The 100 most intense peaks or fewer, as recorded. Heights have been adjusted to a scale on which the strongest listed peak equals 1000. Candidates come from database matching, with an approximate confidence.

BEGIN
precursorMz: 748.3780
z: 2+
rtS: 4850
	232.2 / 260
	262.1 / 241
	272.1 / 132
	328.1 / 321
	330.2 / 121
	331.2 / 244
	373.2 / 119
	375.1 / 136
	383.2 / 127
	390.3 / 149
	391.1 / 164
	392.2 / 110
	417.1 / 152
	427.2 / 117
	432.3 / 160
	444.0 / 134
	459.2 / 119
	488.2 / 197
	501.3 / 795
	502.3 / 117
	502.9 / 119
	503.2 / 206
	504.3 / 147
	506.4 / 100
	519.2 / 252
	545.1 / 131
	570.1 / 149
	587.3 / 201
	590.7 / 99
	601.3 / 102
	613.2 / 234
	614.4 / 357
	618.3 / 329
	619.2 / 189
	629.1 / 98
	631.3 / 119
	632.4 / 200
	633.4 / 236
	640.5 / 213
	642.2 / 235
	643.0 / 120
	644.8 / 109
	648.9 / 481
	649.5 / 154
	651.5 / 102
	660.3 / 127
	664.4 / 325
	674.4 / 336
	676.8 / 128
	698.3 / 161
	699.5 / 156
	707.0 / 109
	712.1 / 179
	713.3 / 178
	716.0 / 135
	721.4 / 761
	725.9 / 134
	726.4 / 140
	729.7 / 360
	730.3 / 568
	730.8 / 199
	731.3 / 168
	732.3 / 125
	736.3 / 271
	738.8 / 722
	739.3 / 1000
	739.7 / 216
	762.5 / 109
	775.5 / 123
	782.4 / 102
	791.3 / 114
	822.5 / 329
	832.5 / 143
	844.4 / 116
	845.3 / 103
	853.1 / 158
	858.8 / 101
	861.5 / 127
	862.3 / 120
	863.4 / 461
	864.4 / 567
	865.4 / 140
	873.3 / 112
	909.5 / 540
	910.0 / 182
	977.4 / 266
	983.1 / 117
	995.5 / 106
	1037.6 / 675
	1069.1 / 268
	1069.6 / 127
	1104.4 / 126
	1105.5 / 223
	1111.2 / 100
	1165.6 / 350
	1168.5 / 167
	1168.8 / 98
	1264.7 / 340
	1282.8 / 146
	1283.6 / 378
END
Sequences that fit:
1. LVDMQSTGYGLVGR (prob. 99%)
Modified residues: none; Explained intensity: 34%; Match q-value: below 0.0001; Protein match: DUF1995 domain-containing protein (AB1Y20_006883, A0AB34IZM8); Location: 226-239; Protein's organism: Prymnesium parvum
Peak annotations: 232.2 (y2) | 331.2 (y3) | 501.3 (y5) | 664.4 (y6) | 721.4 (y7) | 822.5 (y8) | 909.5 (y9) | 1037.6 (y10) | 1168.5 (y11) | 1283.6 (y12) | 328.1 (b3) | 459.2 (b4) | 587.3 (b5) | 674.4 (b6) | 775.5 (b7) | 832.5 (b8) | 995.5 (b9) | 1165.6 (b11) | 1264.7 (b12) | 739.3 (precursor-H2O++) | 502.3 (y5 isotope)

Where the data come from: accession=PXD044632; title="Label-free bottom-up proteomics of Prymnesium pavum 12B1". The sample comes from Prymnesium parvum. Sample details: strain: 12B1; material: lyophilized cell pellet; extract: tryptic peptides (urea/SDS lysate). Digestion of the proteins employed trypsin. Acquisition: CID on Orbitrap Fusion. MS2 resolution: low (0.5 m/z tolerance).